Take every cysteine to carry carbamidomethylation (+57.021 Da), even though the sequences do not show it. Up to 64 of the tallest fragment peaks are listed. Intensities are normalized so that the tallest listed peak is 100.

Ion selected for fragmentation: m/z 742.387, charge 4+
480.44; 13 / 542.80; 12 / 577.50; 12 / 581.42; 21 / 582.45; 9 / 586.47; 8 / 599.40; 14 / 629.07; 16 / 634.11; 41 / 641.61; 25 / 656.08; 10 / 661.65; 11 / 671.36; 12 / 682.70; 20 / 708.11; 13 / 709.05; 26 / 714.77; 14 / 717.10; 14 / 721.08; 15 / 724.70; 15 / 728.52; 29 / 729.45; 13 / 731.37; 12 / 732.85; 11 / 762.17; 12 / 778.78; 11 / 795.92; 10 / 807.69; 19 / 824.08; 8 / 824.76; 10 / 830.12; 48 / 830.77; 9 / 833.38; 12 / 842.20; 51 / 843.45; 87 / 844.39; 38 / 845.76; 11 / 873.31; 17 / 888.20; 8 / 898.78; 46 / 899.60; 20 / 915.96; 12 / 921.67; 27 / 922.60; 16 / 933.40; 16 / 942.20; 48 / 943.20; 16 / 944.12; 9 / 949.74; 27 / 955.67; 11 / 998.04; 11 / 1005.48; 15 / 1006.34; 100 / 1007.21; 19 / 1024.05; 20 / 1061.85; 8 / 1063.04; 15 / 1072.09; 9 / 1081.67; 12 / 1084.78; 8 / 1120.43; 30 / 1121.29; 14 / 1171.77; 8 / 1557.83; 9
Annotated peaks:
480.44  y4
581.42  y5
582.45  y5 isotope
641.61  y11++
721.08  y18+++
728.52  y6
729.45  y6 isotope
762.17  y13++
807.69  b8
842.20  y14++
843.45  y7
844.39  y7 isotope
898.78  y15++
921.67  b9
922.60  b9 isotope
942.20  y16++
949.74  b17++
1006.34  b18++
1063.04  b19++
1084.78  b10
1120.43  b20++
1171.77  b11
Best hit: LPAEVSPINYSLCLKPDLLDFTFEGK (0.99)
Mods: only the fixed ones; Calculated mass: 2965.5147 Da; Cleavages seen: 13 of 25; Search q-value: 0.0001; Protein: Puromycin-sensitive aminopeptidase (Npepps, Q11011); Protein positions: 55-80; Neutral mass: 2965.519 Da; Residues the ladder does not order: L1-I8, L14-K15, P16-D17, F23-K26

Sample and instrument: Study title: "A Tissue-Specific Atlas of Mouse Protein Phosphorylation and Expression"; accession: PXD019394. Sample origin: Mus musculus. The sample: run type: fraction series; material: brain; extract: whole proteome, in-gel tryptic digest; fraction: 5. Proteins were proteolysed with trypsin. Acquisition details: instrument LTQ Orbitrap, fragmentation CID. Expect fragment mass errors of up to 0.5 m/z.